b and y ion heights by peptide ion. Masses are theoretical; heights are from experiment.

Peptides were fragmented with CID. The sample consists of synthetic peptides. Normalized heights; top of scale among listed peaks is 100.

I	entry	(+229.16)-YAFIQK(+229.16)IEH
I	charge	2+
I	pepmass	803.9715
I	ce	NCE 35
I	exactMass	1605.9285
ProductMz abundance     label
=============================
   393.23         9        b1
   442.26         3      y5++
   464.27         6        b2
   572.34        18      y7++
   605.37        20      b6++
   607.86         2      y8++
   611.34        10        b3
   661.92        22      b7++
   724.42        11        b4
   726.44       100      b8++
   755.46         7        y4
   852.48         6        b5
   883.52         5        y5
   996.60         6        y6
  1143.67         5        y7
  1209.74         2        b6
  1214.71         6        y8
  1322.82         3        b7
  1451.87         9        b8

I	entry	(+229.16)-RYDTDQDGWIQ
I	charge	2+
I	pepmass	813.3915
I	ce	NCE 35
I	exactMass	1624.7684
ProductMz abundance     label
=============================
   260.16         5        y2
   386.27         3        b1
   440.72        18      b5++
   446.24         1        y3
   503.26         4        y4
   504.75         6      b6++
   549.33         3        b2
   562.26       100      b7++
   590.78        12      b8++
   618.29         3        y5
   664.36        27        b3
   683.81        62      b9++
   740.36        99     b10++
   746.35        13        y6
   765.41         8        b4
   880.44        52        b5
   962.42         5        y8
  1008.49         4        b6
  1123.52        31        b7
  1180.54         7        b8
  1366.62        13        b9
  1479.71        10       b10

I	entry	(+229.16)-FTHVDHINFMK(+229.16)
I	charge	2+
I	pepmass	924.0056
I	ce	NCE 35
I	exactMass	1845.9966
ProductMz abundance     label
=============================
   376.28        15        y1
   377.24        12        b1
   478.29        11        b2
   483.75         2      b6++
   507.32        12        y2
   597.32         5      b8++
   615.35        26        b3
   616.84         6      y8++
   654.38        14        y3
   670.85         3      b9++
   685.37         4      y9++
   714.41        21        b4
   736.37        12     b10++
   768.43        42        y4
   829.44       100        b5
   881.51        20        y5
   966.50        19        b6
  1018.57        99        y6
  1079.58        14        b7
  1133.60        39        y7
  1193.63         8        b8
  1232.67        17        y8
  1340.69         8        b9
  1369.72        11        y9
  1470.77         9       y10
  1471.74        11       b10

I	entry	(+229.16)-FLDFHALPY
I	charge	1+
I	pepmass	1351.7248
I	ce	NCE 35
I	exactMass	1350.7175
ProductMz abundance     label
=============================
   490.32         1        b2
   605.35        18        b3
   752.42        10        b4
   889.48        25        b5
   960.51        66        b6
  1073.60       100        b7
  1170.65         3        b8

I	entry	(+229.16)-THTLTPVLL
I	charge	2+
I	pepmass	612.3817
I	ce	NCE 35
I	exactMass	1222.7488
ProductMz abundance     label
=============================
   245.19         3        y2
   392.23         5      b5++
   441.31        27        y4
   468.28         2        b2
   490.29       100      b7++
   542.35         6        y5
   546.83        98      b8++
   569.32         2        b3
   682.41        12        b4
   783.46        52        b5
   979.58         6        b7

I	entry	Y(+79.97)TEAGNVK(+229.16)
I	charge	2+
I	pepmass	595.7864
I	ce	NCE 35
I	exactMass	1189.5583
ProductMz abundance     label
=============================
   345.08        37        b2
   359.23         5      y5++
   376.28       100        y1
   423.75        10      y6++
   474.13        20        b3
   475.34        41        y2
   545.16        37        b4
   589.39        10        y3
   602.19         3        b5
   646.41        46        y4
   716.23        17        b6
   717.45        36        y5
   815.30        33        b7
   846.49        12        y6
   947.54         2        y7

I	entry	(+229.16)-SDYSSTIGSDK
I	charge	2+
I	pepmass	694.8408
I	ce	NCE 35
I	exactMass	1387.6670
ProductMz abundance     label
=============================
   260.14         1      y5++
   262.14        20        y2
   310.67         1      y6++
   317.20         9        b1
   349.17        21        y3
   354.18         1      y7++
   406.19        77        y4
   432.23        83        b2
   519.28        34        y5
   536.74         3     y10++
   595.29        29        b3
   620.33        16        y6
   682.32        26        b4
   707.36         8        y7
   769.36        35        b5
   794.39        11        y8
   870.40       100        b6
   957.45        57        y9
   983.49        68        b7
  1040.51        50        b8
  1072.48         6       y10
  1127.54        29        b9
  1242.57        67       b10

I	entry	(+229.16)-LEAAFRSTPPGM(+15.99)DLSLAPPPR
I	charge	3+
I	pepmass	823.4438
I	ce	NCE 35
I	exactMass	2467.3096
ProductMz abundance     label
=============================
   466.28        33        y4
   472.30        33        b2
   553.31        33      b8++
   601.84        33      b9++
   650.40        33        y6
   682.36        33     y13++
   752.40        33     b12++
   761.44        33        b5
   809.91        67     b13++
   850.51       100        y8
   999.02        67     y19++
  1002.03        67     b17++
  1063.54        67     y20++

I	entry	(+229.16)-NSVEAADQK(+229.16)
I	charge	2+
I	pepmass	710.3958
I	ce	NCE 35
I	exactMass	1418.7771
ProductMz abundance     label
=============================
   344.21         9        b1
   345.70         2      y4++
   376.28        33        y1
   431.25        15        b2
   504.33        94        y2
   530.31        20        b3
   619.36        16        y3
   659.36        34        b4
   690.40        23        y4
   730.39        14        b5
   761.44        24        y5
   801.43        15        b6
   890.48        21        y6
   916.46       100        b7
   989.55        11        y7
  1044.52         6        b8
  1076.58        10        y8

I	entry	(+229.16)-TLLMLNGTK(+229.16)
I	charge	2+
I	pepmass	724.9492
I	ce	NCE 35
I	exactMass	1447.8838
ProductMz abundance     label
=============================
   331.22        34        b1
   376.28        36        y1
   444.30        64        b2
   446.76         2      y6++
   477.32        14        y2
   534.34        48        y3
   557.39        97        b3
   559.84         2      y8++
   648.39        83        y4
   688.43        95        b4
   761.47        77        y5
   801.51        51        b5
   892.51       100        y6
   915.55        34        b6
   972.57        12        b7
  1005.60        56        y7
  1073.62        16        b8
  1118.68        34        y8

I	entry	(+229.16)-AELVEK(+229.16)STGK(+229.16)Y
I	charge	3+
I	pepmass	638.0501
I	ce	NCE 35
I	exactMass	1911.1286
ProductMz abundance     label
=============================
   298.68         1      y3++
   301.21        10        b1
   392.72         1      y5++
   430.25        37        b2
   539.34        10        y2
   543.33        31        b3
   564.86        54      b6++
   571.35       100      y6++
   596.36        25        y3
   608.37        29      b7++
   642.40        15        b4
   658.89        16      b8++
   685.41        30      y8++
   687.41         8      b9++
   697.41        25        y4
   741.95        63      y9++
   771.45        38        b5
   784.44        30        y5
   806.47        41     y10++
   866.03         1     b10++
  1128.70         3        b6
  1141.70         2        y6
  1215.73         3        b7
  1270.74         2        y7

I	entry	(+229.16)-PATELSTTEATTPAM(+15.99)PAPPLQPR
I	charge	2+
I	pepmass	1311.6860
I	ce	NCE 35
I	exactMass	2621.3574
ProductMz abundance     label
=============================
   499.31         8        b3
   610.37         8        y5
   628.35        50        b4
   707.42        92        y6
   741.43        42        b5
   828.47        33        b6
   875.51       100        y8
   929.51        25        b7
  1022.55         8        y9
  1030.56        25        b8
  1159.60        67        b9
  1190.64       100       y11
  1230.64        83       b10
  1291.68        17       y12
  1331.69        42       b11
  1392.73        25       y13
  1432.74        50       b12
  1463.77        33       y14
  1529.79         8       b13
  1592.81        17       y15
  1600.83        17       b14
  1693.86         8       y16
  1747.86        25       b15
  1794.91         8       y17
  1881.94        17       y18
  1915.95        17       b17
  1995.02         8       y19

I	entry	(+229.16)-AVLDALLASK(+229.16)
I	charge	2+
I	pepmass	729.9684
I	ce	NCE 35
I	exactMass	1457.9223
ProductMz abundance     label
=============================
   301.21        18        b1
   376.28        22        y1
   400.28        29        b2
   463.31        30        y2
   473.79         1      y7++
   513.36        18        b3
   530.33         1      y8++
   534.34        36        y3
   628.39       100        b4
   647.43        29        y4
   699.42        25        b5
   760.51        20        y5
   812.51        27        b6
   831.55        93        y6
   925.59        33        b7
   946.58        30        y7
   996.63        29        b8
  1059.66        41        y8
  1083.66        12        b9
  1158.73        12        y9